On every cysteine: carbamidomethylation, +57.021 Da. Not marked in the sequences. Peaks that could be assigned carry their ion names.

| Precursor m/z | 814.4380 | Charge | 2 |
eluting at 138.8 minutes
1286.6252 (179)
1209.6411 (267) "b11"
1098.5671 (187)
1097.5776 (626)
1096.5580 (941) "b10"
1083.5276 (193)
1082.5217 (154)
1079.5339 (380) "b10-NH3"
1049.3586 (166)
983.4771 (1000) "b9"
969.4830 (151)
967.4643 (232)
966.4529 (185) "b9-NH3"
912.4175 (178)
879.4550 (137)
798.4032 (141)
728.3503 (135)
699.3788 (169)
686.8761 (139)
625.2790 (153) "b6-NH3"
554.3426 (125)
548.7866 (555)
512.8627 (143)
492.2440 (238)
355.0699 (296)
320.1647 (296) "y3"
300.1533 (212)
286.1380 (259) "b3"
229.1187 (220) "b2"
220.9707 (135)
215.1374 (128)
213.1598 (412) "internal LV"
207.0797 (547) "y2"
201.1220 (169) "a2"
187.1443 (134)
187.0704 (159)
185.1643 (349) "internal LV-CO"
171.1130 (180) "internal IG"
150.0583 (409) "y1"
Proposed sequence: IDGVEQLNNILVIGM [99%]
Mods: none
Molecular formula: C71H122N18O23S
Precursor mass error: -2.2 ppm
Backbone bonds with an ion: 8 of 14
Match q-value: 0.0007
Protein: Vesicle-fusing ATPase (NSF, P18708)
Position in protein: 358-372
Taxon: Cricetulus griseus
Measured neutral mass: 1626.861 Da
Cleavage: one end was not made by the enzyme
Stretches of unproven order: I1-D2, V4-N9

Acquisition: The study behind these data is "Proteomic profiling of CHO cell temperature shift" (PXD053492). The sample analysed here came from Cricetulus griseus. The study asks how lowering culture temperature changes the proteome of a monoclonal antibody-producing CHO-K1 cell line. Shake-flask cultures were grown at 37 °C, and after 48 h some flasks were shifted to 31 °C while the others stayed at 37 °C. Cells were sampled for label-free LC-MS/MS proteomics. Sample details: strain: CHO-K1 (monoclonal antibody producing); material: cells; medium: SFM-II; treatment: temperature shift to 31 °C. The proteins had been digested by trypsin. The mass spectrometer used was Orbitrap Eclipse, with HCD as the fragmentation method.